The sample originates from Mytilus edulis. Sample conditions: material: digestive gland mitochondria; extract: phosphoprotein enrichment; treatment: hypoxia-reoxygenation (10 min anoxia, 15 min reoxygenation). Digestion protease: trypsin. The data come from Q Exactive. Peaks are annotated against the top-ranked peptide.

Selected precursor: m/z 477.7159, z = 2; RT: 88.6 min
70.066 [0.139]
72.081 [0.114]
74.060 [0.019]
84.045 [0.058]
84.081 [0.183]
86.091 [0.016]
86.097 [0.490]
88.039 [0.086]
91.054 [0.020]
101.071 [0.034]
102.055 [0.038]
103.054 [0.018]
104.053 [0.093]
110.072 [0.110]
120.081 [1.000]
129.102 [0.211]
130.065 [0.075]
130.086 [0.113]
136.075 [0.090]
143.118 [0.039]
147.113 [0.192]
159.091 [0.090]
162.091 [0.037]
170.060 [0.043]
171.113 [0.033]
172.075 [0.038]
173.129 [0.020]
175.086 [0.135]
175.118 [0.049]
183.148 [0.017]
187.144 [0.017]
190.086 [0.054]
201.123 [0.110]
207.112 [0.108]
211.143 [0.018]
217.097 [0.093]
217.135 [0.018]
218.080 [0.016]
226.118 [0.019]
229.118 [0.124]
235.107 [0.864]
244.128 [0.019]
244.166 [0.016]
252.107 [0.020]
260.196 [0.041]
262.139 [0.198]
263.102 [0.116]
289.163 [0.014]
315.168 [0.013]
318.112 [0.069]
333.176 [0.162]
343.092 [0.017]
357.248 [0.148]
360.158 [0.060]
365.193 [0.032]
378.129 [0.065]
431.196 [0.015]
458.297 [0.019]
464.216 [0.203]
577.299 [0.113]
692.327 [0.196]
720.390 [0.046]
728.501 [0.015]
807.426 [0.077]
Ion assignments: 84.081 K-17 immonium, 86.097 L/I immonium, 88.039 a1, 104.053 M immonium, 120.081 F immonium, 129.102 y1-18, 130.086 y1-17, 147.113 y1, 201.123 int DI-28, 229.118 int DI, 235.107 a2, 244.128 y2-18, 262.139 y2, 263.102 b2, 315.168 y3-18, 318.112 int MAD, 333.176 y3, 360.158 int DIM, 378.129 b3, 431.196 int DIMA, 464.216 y4, 577.299 y5, 692.327 y6
Candidates, best first: {"DFDIMADK": "99%"}
PTMs: none; Chemical formula: C41H63N9O15S; Precursor error: +0.9 ppm; Matched intensity: 70%; Cleavages seen: 6 of 7; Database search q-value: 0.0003; Neutral mass: 953.417 Da; Order not shown by the fragments: D1-F2